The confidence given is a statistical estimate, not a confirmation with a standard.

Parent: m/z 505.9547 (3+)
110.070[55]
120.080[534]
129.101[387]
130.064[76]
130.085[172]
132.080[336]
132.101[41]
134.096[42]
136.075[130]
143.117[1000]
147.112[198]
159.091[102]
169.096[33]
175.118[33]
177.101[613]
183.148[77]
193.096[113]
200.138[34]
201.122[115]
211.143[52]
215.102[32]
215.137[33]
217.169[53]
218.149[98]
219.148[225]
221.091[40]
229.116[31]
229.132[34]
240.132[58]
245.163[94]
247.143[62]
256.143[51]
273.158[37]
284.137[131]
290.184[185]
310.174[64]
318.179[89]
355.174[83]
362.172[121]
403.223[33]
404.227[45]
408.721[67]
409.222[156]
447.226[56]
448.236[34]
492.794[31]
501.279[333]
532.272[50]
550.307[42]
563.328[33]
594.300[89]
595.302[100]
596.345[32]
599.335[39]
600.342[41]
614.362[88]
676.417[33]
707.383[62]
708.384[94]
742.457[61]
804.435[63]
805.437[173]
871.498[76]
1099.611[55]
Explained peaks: {"147.112": "y1 +K", "218.149": "y2 +A", "404.227": "y3 +W", "501.279": "y4 +P", "614.362": "y5 +L", "742.457": "y6 +K", "871.498": "y7 +E", "492.794": "y8++ +I", "1099.611": "y9 +D", "550.307": "y9++", "318.179": "b2 +[+57.0215]-IF", "532.272": "b4 +VD", "129.101": "y1-H2O", "130.085": "y1-NH3", "200.138": "y2-H2O", "201.122": "y2-NH3", "143.117": "a1", "290.184": "a2", "183.148": "internal-LP-CO", "211.143": "internal-LP", "215.102": "internal-VD", "219.148": "internal-FV-CO", "229.116": "internal-DI", "247.143": "internal-FV", "256.143": "internal-PW-CO", "284.137": "internal-PW", "355.174": "internal-PWA", "362.172": "internal-FVD", "120.080": "F immonium", "159.091": "W immonium"}
Likeliest peptide: [+57.0215]-IFVDIEKLPWAK
Confidence in the match: likely
Measured neutral mass: 1514.842 Da

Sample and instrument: Conditions of this sample: genotype: wild type. Proteins were proteolysed with trypsin. Fragmented by HCD.